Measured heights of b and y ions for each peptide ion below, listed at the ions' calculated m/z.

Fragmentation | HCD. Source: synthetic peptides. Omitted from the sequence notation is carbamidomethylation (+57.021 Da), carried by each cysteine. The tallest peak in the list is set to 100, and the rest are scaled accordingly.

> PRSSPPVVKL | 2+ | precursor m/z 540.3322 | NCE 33
132.102 4 <y1>, 254.161 3 <b2>, 260.197 51 <y2>, 263.143 18 <b5(2+)>,
311.669 35 <b6(2+)>, 359.265 10 <y3>, 361.203 9 <b7(2+)>, 410.737 2 <b8(2+)>,
428.225 6 <b4>, 474.785 3 <b9(2+)>, 525.278 3 <b5>, 622.331 1 <b6>,
652.439 1 <y6>, 721.399 94 <b7>, 820.468 100 <b8>, 826.503 1 <y8>,
948.562 1 <b9>

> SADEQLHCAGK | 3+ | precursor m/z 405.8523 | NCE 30
147.113 55 <y1>, 159.076 81 <b2>, 204.134 30 <y2>, 275.171 15 <y3>,
286.634 8 <y5(2+)>, 435.202 71 <y4>, 471.727 22 <y8(2+)>, 529.240 69 <y9(2+)>,
564.759 17 <y10(2+)>, 572.261 100 <y5>, 685.345 56 <y6>, 813.404 28 <y7>

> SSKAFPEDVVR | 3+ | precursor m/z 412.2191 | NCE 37
175.071 6 <b2>, 175.119 85 <y1>, 274.187 44 <y2>, 303.166 11 <b3>,
309.666 1 <b6(2+)>, 357.693 7 <y6(2+)>, 373.256 79 <y3>, 374.203 40 <b4>,
488.283 100 <y4>, 521.272 52 <b5>, 617.325 53 <y5>, 618.325 16 <b6>,
714.378 23 <y6>, 861.446 2 <y7>, 932.484 6 <y8>

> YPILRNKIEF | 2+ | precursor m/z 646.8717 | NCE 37
166.086 53 <y1>, 261.123 40 <b2>, 295.129 6 <y2>, 374.207 11 <b3>,
443.269 14 <b7(2+)>, 487.292 5 <b4>, 499.811 21 <b8(2+)>, 536.308 4 <y4>,
564.332 17 <b9(2+)>, 565.340 30 <y9(2+)>, 643.393 11 <b5>, 757.436 11 <b6>,
806.452 23 <y6>, 885.531 100 <b7>, 919.536 60 <y7>, 998.615 19 <b8>,
1032.620 79 <y8>, 1129.673 63 <y9>

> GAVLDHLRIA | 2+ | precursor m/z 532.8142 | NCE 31
129.066 8 <b2>, 203.139 4 <y2>, 228.134 84 <b3>, 305.195 24 <y5(2+)>,
341.218 8 <b4>, 353.698 3 <b7(2+)>, 359.240 22 <y3>, 362.709 19 <y6(2+)>,
419.251 68 <y7(2+)>, 431.748 54 <b8(2+)>, 456.245 5 <b5>, 468.785 69 <y8(2+)>,
472.324 32 <y4>, 488.290 17 <b9(2+)>, 504.303 13 <y9(2+)>, 593.304 11 <b6>,
609.383 67 <y5>, 706.388 9 <b7>, 724.410 100 <y6>, 837.494 80 <y7>,
862.489 4 <b8>, 936.562 12 <y8>

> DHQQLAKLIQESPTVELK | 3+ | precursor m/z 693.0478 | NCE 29
147.113 22 <y1>, 253.093 100 <b2>, 260.197 34 <y2>, 343.708 5 <y6(2+)>,
381.152 27 <b3>, 389.239 12 <y3>, 411.217 5 <b7(2+)>, 467.759 39 <b8(2+)>,
488.308 5 <y4>, 509.210 20 <b4>, 515.774 7 <y9(2+)>, 524.301 12 <b9(2+)>,
572.316 2 <y10(2+)>, 588.330 7 <b10(2+)>, 622.294 22 <b5>, 652.852 7 <b11(2+)>,
686.408 37 <y6>, 692.906 20 <y12(2+)>, 696.367 12 <b12(2+)>, 728.424 12 <y13(2+)>,
773.440 29 <y7>, 784.967 12 <y14(2+)>, 821.426 10 <b7>, 844.952 5 <b15(2+)>,
848.996 20 <y15(2+)>, 902.483 34 <y8>, 909.473 10 <b16(2+)>, 913.025 32 <y16(2+)>,
934.510 10 <b8>, 1030.542 34 <y9>, 1047.595 5 <b9>, 1143.626 15 <y10>,
1256.710 7 <y11>